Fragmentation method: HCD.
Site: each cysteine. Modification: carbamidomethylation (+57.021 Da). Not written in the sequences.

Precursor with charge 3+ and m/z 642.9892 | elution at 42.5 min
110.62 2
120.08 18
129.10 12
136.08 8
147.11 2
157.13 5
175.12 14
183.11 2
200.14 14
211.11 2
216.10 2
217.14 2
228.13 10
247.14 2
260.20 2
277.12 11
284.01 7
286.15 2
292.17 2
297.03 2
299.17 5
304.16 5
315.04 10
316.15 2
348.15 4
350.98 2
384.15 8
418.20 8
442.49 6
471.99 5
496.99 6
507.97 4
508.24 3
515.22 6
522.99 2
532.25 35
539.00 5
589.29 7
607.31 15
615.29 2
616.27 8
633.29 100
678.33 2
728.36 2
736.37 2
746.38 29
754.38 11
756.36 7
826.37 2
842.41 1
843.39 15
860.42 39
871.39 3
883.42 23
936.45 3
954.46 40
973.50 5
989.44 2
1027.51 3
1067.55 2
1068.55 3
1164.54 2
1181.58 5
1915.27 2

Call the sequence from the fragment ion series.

Since the precursor at m/z 642.9892 has charge 3+, its neutral mass is 1925.946 Da.

y ladder, starting at 19.018 for water plus a proton, read from the C-terminus:
y1 175.12: +156.10 = R
y2 304.16: +129.04 = E
y3 418.20: +114.04 = N
y4 532.25: +114.05 = N
y5 633.29: +101.04 = T
y6 746.38: +113.09 = L/I
y7 860.42: +114.04 = N
y8 973.50: +113.08 = L/I
Final y -> MH+: 953.45 = a gap, not read here

For the b series, read from the N-terminus and start from a proton (1.007):
b2 292.17: +291.16 = maybe K + Y; order not shown
b4 508.24: +216.07 = maybe D + T, or E + S; order not shown
b5 607.31: +99.07 = V
b6 754.38: +147.07 = F
b7 883.42: +129.04 = E
b8 954.46: +71.04 = A
b10 1181.58: +227.12 = maybe A + R, or L/I + N, or Q + V; order not shown

So far the sequence reads [gap 291.16][gap 216.07]VFEALNLTNNER, with masses in place of the unread parts. L is written for L/I.

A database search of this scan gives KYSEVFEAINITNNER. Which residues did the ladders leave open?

The gap of 291.16 is KY, calculated 291.158.
The gap of 216.07 is SE, calculated 216.075.
The whole peptide comes to 1925.948 Da, against 1925.946 measured.

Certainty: near certain, 99%
Marked peaks:
y5	633.29
b8	954.46
y7	860.42
y4	532.25
y6	746.38
b7	883.42
imm. F	120.08
b5	607.31
y7-NH3	843.39
int(IN-CO)	200.14
y1	175.12
b6	754.38
int(FE)	277.12
int(IN)	228.13
imm. Y	136.08
y5-NH3	616.27
y3	418.20
y4-NH3	515.22
y8	973.50
b10	1181.58
y2	304.16
int(AIN)	299.17
int(FEA)	348.15
b8-H2O	936.45
y9-NH3	1027.51
b4	508.24
b6-H2O	736.37
int(VF)	247.14
int(SEV)	316.15
y2-H2O	286.15
y5-H2O	615.29
b10-NH3	1164.54
int(TN)	216.10
b2	292.17
y7-H2O	842.41